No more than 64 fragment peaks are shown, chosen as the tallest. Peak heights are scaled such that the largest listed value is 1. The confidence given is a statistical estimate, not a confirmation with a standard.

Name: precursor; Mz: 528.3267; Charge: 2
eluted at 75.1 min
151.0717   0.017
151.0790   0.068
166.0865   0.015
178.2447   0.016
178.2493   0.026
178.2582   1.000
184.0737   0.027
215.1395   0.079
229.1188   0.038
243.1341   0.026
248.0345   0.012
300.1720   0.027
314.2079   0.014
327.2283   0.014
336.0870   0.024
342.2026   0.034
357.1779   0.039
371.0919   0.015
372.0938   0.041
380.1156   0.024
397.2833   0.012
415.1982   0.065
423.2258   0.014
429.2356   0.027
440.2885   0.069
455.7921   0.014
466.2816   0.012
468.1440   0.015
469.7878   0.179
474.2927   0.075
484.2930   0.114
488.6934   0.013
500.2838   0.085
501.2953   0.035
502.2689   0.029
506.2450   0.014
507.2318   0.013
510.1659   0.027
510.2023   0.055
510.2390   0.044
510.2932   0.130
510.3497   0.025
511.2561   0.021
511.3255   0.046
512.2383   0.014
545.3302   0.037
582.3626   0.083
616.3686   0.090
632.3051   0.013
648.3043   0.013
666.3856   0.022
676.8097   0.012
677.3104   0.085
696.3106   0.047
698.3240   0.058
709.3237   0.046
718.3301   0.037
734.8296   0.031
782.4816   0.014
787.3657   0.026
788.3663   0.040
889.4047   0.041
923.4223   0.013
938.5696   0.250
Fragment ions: 440.2885 (b5), 474.2927 (y5), 511.3255 (b6), 545.3302 (y6), 582.3626 (b7), 616.3686 (y7), 782.4816 (b9), 938.5696 (b11)
Putative IDs:
* LVGAVAASLGVV (confidence 0.90)
Modified residues: none
Chemical formula: C48H86N12O14
Monoisotopic mass: 1054.6386 Da
Precursor mass error: +0.2 ppm
Intensity explained: 18%
Bond coverage: 5 of 11
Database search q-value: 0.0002
Source protein: Protocadherin-16 (DCHS1, Q96JQ0)
Location: 2937-2948
Protein's organism: Homo sapiens
Observed mass: 1054.639 Da

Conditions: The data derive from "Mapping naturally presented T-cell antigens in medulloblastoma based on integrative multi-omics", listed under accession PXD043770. Source organism: Homo sapiens. Experimental condition: material: brain tumor tissue; clinical group: medulloblastoma; extract: HLA class I immunoprecipitation (W6/32). The peptides were measured without protease digestion. Instrument: Orbitrap Fusion Lumos, CID.